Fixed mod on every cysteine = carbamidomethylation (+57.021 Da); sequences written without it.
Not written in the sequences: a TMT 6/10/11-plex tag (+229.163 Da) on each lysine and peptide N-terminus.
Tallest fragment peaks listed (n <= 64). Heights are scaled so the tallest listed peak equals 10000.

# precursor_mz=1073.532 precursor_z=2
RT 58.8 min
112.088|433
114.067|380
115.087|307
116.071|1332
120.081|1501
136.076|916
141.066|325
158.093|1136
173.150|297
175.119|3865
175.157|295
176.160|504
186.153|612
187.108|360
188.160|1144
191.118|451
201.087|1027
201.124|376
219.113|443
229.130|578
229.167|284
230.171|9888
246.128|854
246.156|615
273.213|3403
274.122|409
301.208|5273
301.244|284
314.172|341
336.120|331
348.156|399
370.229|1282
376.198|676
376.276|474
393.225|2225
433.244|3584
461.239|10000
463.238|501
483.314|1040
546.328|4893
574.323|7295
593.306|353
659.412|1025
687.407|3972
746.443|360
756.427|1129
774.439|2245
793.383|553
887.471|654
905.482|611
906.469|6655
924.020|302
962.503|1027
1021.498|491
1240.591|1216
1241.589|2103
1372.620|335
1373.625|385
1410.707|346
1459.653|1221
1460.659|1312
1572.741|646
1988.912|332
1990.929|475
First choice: ACLISMGYDLGE[Methyl]AEFAR
Match probability: 85%
Molecular formula: C91[13C]4H149N22[15N]O29S2
Matched intensity: 89%
Source protein: Alpha-actinin-2 (Actn2, Q9JI91)
Protein positions: 780-796
Species: Mus musculus
Interpreted peaks:
y_1	175.119
y_2	246.156
y_3	393.225
y_5	593.306
y_7	793.383
y_8	906.469
y_9	1021.498
y_11	1241.589
y_12	1372.620
y_13	1459.653
y_14	1572.741
b_1	301.208
b_2	461.239
b_3	574.323
b_4	687.407
b_5	774.439
b_6	905.482
b_7	962.503
b_9	1240.591
b_11	1410.707
y_1-NH3	158.093
y_2-NH3	229.130
y_3-NH3	376.198
b_5-H2O	756.427
b_6-H2O	887.471
a_1	273.213
a_2	433.244
a_3	546.328
a_4	659.412
a_5	746.443
FA-CO internal	191.118
GE[Methyl] internal	201.087
IS internal	201.124
FA internal	219.113
CL-CO internal	246.128
CL internal	274.122
LGE[Methyl] internal	314.172
GYD internal	336.120
AEF internal	348.156
Imm-R-NH3	112.088
Imm-F	120.081
Imm-Y	136.076
intact tag	230.171
y_12 iso1	1373.625
y_13 iso1	1460.659

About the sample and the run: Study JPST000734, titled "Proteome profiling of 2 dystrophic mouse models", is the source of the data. Species sampled: Mus musculus. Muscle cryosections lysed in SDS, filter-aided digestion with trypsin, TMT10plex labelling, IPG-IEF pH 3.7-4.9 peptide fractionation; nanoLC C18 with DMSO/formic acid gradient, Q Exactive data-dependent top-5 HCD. Sample conditions: strain: C57BL/6 background; material: tibialis anterior muscle; health: mixed: healthy and Duchenne muscular dystrophy models; time: 16 weeks of age; multiplexed genotypes: wild type, mdx, mdx52 (3 mice each); fraction: IEF fraction 39. The protease used was trypsin. Spectra were acquired by HCD fragmentation; the instrument was Q Exactive.